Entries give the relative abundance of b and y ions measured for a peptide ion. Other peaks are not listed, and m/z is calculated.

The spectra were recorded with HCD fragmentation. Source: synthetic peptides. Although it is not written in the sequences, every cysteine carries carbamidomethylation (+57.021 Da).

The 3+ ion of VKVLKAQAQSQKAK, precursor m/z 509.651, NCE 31
[
1) (147.1128, 3.0) = y1
2) (218.1499, 3.0) = y2
3) (228.1707, 13.0) = b2
4) (327.2391, 4.0) = b3
5) (480.2671, 2.0) = y9 2+
6) (544.3146, 14.0) = y10 2+
7) (561.3355, 6.0) = y5
8) (600.8566, 28.0) = y11 2+
9) (650.3908, 100.0) = y12 2+
10) (689.3940, 3.0) = y6
11) (690.9197, 2.0) = b13 2+
12) (714.4383, 18.0) = y13 2+
13) (760.4312, 5.0) = y7
14) (888.4897, 3.0) = y8
15) (959.5269, 8.0) = y9
16) (1087.6218, 2.0) = y10
]

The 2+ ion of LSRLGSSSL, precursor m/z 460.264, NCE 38
[
1) (132.1019, 100.0) = y1
2) (201.1234, 19.0) = b2
3) (219.1339, 61.0) = y2
4) (357.2245, 33.0) = b3
5) (470.3085, 5.0) = b4
6) (527.3300, 18.0) = b5
7) (614.3621, 27.0) = b6
8) (701.3940, 39.0) = b7
9) (719.4046, 11.0) = y7
10) (788.4261, 33.0) = b8
11) (806.4366, 46.0) = y8
]

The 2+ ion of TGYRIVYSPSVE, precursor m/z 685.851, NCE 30
[
1) (148.0604, 53.0) = y1
2) (159.0764, 4.0) = b2
3) (247.1288, 55.0) = y2
4) (334.1609, 5.0) = y3
5) (427.2320, 4.0) = b7 2+
6) (431.2137, 67.0) = y4
7) (470.7480, 10.0) = b8 2+
8) (478.2408, 10.0) = b4
9) (518.2457, 20.0) = y5
10) (519.2744, 10.0) = b9 2+
11) (562.7904, 8.0) = b10 2+
12) (591.3250, 7.0) = b5
13) (690.3933, 40.0) = b6
14) (853.4567, 65.0) = b7
15) (940.4887, 100.0) = b8
16) (1124.5735, 60.0) = b10
17) (1223.6418, 14.0) = b11
]